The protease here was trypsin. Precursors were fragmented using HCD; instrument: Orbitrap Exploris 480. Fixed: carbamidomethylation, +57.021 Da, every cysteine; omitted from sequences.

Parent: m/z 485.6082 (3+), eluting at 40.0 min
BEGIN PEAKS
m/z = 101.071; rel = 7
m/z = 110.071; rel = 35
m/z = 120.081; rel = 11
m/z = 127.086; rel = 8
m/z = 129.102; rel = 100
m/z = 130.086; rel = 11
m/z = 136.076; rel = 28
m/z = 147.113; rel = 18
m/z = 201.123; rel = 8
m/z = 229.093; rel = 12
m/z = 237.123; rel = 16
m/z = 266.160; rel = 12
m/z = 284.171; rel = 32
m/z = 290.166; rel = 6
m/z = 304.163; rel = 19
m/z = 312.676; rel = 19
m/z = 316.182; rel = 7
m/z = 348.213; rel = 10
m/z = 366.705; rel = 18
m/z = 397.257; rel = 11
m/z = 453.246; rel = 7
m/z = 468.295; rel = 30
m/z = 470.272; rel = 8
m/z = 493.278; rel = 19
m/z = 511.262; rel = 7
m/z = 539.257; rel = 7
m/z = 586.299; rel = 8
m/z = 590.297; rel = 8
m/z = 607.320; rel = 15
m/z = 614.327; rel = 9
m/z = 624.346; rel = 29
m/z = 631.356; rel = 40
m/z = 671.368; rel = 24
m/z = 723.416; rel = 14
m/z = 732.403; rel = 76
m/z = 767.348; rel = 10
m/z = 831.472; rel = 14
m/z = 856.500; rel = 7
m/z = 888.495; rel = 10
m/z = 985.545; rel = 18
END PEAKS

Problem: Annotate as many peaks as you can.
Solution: H immonium = 110.071, y1-H2O = 129.102, y1-NH3 = 130.086, Y immonium = 136.076, y1 = 147.113, int. VT = 201.123, int. NN = 229.093, y2-H2O = 266.160, y2 = 284.171, b6-NH3^2 = 304.163, b6^2 = 312.676, y5^2 = 316.182, y6^2 = 366.705, y3 = 397.257, b4-NH3 = 453.246, y4 = 468.295, b4 = 470.272, y9^2 = 493.278, y11^2 = 607.320, y5-NH3 = 614.327, b6 = 624.346, y5 = 631.356, y12^2 = 671.368, b7 = 723.416, y6 = 732.403, y7 = 831.472, y8 = 888.495, y9 = 985.545

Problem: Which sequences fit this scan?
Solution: IKNNPGVTYALHK (99%)

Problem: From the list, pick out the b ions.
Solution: b4, b6 and b7.

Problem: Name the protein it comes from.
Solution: AAA domain-containing protein (BILFYP9_01570, A0A6N2TKM1, Bacteroides intestinalis), residues 362 to 374; it is shared, with other genes numbering 5.

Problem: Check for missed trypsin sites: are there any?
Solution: Yes, 1; the enzyme did not cut after K2.

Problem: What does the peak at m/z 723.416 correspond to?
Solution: The ion at m/z 723.416 is b7, corresponding to the first 7 residues (IKNNPGV), charge 1+.